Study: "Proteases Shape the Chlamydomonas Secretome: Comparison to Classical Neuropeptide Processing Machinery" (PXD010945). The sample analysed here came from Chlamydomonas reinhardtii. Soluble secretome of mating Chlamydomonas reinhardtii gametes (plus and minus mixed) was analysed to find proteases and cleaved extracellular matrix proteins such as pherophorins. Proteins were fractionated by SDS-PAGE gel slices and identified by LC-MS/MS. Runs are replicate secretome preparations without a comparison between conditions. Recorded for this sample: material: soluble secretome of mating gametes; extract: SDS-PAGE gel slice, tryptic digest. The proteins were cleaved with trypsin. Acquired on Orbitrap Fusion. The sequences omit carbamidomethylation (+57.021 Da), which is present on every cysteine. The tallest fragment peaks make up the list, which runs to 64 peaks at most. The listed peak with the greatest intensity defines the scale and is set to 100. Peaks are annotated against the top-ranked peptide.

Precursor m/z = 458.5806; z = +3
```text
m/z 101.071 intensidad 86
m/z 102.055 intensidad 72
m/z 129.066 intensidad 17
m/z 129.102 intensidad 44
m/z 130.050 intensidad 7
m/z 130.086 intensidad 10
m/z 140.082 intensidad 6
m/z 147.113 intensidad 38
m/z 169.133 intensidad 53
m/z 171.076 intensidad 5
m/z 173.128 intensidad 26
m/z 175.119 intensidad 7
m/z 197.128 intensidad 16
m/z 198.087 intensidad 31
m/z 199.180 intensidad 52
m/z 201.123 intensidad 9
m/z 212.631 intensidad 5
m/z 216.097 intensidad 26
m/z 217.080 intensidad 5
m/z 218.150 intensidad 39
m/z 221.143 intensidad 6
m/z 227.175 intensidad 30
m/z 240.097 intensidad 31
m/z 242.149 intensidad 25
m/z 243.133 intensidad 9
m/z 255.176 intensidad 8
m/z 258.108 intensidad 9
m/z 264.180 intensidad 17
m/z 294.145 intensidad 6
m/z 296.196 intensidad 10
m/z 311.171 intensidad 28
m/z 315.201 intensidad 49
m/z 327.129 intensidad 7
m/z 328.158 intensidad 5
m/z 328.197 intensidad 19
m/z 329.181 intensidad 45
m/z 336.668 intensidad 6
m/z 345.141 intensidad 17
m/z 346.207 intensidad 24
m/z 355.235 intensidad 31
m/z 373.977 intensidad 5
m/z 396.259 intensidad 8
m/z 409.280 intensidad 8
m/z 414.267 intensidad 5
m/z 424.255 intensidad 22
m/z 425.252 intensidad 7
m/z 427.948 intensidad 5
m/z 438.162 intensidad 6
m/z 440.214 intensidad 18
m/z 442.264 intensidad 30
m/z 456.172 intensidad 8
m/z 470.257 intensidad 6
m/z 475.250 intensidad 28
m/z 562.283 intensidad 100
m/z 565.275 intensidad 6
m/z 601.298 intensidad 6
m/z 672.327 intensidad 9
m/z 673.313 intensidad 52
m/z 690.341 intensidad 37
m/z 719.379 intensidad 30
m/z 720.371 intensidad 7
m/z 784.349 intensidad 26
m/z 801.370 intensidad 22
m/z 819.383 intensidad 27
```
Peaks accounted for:
  101.07 immonium Q
  102.06 immonium E
  129.10 y1-H2O
  130.09 y1-NH3
  147.11 y1
  198.09 int. QS-H2O
  199.18 a2
  201.12 y2-NH3
  216.10 int. QS
  217.08 int. SE
  218.15 y2
  227.18 b2
  240.10 int. EQ-H2O
  242.15 int. LQ
  243.13 int. IE
  258.11 int. EQ
  327.13 int. EQS-H2O
  328.20 y3-H2O
  329.18 y3-NH3
  336.67 y6-H2O^2
  345.14 int. EQS
  346.21 y3
  355.24 b3
  414.27 a4
  424.26 b4-H2O
  442.26 b4
  475.25 y4
  562.28 y5
  565.28 y10-H2O^2
  672.33 y6-H2O
  673.31 y6-NH3
  690.34 y6
  801.37 y7-H2O
  819.38 y7
Peptide candidates:
#1 ILQSIEQSEQAK (0.99)
PTMs: none; Calculated monoisotopic mass: 1372.7198 Da; Explained intensity: 71%; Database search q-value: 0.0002; Source protein: 14-3-3-like protein (erb14, Q7X7A7); Measured neutral mass: 1372.720 Da